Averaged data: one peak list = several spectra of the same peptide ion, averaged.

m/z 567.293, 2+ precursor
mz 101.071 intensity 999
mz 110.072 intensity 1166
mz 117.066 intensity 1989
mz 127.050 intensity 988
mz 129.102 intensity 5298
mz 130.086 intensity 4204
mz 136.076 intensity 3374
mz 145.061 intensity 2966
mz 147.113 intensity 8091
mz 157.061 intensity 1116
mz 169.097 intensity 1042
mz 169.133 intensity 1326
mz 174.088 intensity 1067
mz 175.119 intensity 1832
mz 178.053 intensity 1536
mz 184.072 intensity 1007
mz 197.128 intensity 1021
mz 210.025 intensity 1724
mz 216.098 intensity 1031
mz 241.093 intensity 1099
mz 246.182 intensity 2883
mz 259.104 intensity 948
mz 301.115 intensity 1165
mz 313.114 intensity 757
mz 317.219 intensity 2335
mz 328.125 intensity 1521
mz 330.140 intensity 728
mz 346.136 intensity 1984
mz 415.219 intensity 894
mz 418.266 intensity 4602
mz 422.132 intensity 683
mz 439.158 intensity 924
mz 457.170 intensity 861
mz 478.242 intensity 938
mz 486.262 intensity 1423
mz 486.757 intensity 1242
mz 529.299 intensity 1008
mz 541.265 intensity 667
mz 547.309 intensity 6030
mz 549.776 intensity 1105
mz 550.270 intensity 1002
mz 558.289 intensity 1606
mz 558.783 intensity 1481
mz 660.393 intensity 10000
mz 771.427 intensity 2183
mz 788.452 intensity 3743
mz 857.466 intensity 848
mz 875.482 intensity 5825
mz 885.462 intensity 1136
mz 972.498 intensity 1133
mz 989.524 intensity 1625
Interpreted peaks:
immonium Q: 101.071
a2: 117.066
b2-H2O: 127.050
y1-H2O: 129.102
y1-NH3: 130.086
b2: 145.061
y1: 147.113
internal SQ: 216.098
b3-H2O: 241.093
y2: 246.182
b3: 259.104
y3: 317.219
b4-H2O: 328.125
internal NSQ: 330.140
b4: 346.136
internal LETA: 415.219
y4: 418.266
b5-NH3: 457.170
y9-H2O(2+): 486.262
y9-NH3(2+): 486.757
y5-H2O: 529.299
y5: 547.309
prec-H2O(2+): 558.289
prec-NH3(2+): 558.783
y6: 660.393
y7-NH3: 771.427
y7: 788.452
y8-H2O: 857.466
y8: 875.482
y9-NH3: 972.498
y9: 989.524
Top hit: GSNSQLETAVK
Match confidence: high, 99%
Also possible: none close
PTMs: none | Backbone bonds with an ion: 9 of 10

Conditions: Biological source: Escherichia coli. The method of fragmentation was HCD.